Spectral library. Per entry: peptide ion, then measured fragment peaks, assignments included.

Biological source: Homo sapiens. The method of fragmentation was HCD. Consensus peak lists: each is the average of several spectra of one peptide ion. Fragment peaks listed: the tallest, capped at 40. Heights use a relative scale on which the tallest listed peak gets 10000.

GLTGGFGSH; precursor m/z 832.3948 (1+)
110.071|1186 (immonium H),156.077|7511 (y1),197.129|716,201.087|383
225.098|1231 (y2-H2O),243.110|4733 (y2),268.167|674,282.120|996 (y3-H2O)
300.131|10000 (y3),335.172|424,429.188|391 (y4-H2O),447.200|3464 (y4)
504.220|3483 (y5),505.276|1466 (a6),515.264|1267 (b6-H2O),533.272|1199 (b6)
543.235|849 (y6-H2O),546.231|646,561.243|5387 (y6),562.297|611 (a7)
572.285|924 (b7-H2O),590.297|820 (b7),636.279|1042,641.306|720
642.306|762,644.282|1020 (y7-H2O),649.331|1309 (a8),659.316|3419 (b8-H2O)
662.291|6068 (y7),666.287|413,677.328|2189 (b8),786.390|891
792.368|791,796.378|1946,797.376|2767,798.365|418
814.386|5545 (prec-H2O),815.390|6122,1106.496|405,1107.488|744
Confidence: very strong

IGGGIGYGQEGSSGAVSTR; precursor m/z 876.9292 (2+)
133.043|1639,136.076|749 (immonium Y),171.113|833 (b2),175.119|1858 (y1)
178.065|711,179.049|720,193.098|622,228.135|634 (b3)
257.162|3767 (a4),276.168|827 (y2),285.157|7080 (b4),314.183|1048
342.179|1332,353.219|1060,363.200|4392 (y3),370.246|4849 (a5)
398.241|797 (b5),403.199|1165,410.241|776,427.267|1532
462.268|1486 (y4),477.247|1909,487.230|913,505.242|1732
533.308|616 (y5),590.329|3271 (y6),600.317|1000 (b7-H2O),677.360|2307 (y7)
764.392|1571 (y8),803.404|637 (b9),821.414|7441 (y9),867.927|1376 (prec-H2O(2+))
932.446|879 (b10),950.457|5210 (y10),985.400|692,1078.517|2059 (y11)
1118.513|1020 (y12-NH3),1135.537|10000 (y12),1298.601|3123 (y13),1355.622|7412 (y14)
Confidence: very strong